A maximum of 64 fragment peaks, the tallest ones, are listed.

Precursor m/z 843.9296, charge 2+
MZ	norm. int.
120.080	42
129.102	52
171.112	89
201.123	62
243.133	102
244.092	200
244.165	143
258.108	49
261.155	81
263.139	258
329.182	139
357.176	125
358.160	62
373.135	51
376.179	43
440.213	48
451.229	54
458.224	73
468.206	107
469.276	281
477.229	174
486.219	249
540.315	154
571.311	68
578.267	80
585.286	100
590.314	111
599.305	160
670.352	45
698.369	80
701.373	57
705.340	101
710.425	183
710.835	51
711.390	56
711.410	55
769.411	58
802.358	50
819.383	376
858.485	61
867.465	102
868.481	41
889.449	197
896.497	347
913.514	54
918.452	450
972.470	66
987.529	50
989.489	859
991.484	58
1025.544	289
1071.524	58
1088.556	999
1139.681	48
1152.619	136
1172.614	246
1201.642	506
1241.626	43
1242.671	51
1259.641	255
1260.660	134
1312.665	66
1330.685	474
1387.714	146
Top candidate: GADIEIVAVNDLTDNK
Probability correct: 99%
Modified residues: none
Chemical formula: C71H119N19O28
Monoisotopic mass: 1685.8472 Da
Explained intensity: 60%
Cleavages seen: 12 of 15
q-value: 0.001
Precursor neutral mass: 1685.845 Da
Stretches of unproven order: G1-D3, N15-K16
Fragment annotation:
y(2) 261.16
y(3) 376.18
y(4) 477.23
y(5) 590.31
y(6) 705.34
y(7) 819.38
y(8) 918.45
y(9) 989.49
y(10) 1088.56
y(11) 1201.64
y(12) 1330.69
b(3) 244.09
b(4) 357.18
b(5) 486.22
b(6) 599.31
b(7) 698.37
b(8) 769.41
b(9) 868.48
y(1)-H2O 129.10
y(7)-NH3 802.36
y(9)-NH3 972.47
y(10)-NH3 1071.52
y(12)-H2O 1312.67
b(5)-H2O 468.21
a(4) 329.18
a(5) 458.22
a(6) 571.31
VA internal 171.11
IE internal 243.13
DIE internal 358.16

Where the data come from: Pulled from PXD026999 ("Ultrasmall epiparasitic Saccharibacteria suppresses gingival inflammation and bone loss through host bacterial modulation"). The sample analysed here came from Schaalia odontolytica. The sample: material: cell wall; medium: brain heart infusion (BHI) broth; time: 24 h growth; extract: mutanolysin-released cell wall proteins. Peptides were produced with trypsin as the protease. The peptides were measured on Orbitrap Fusion.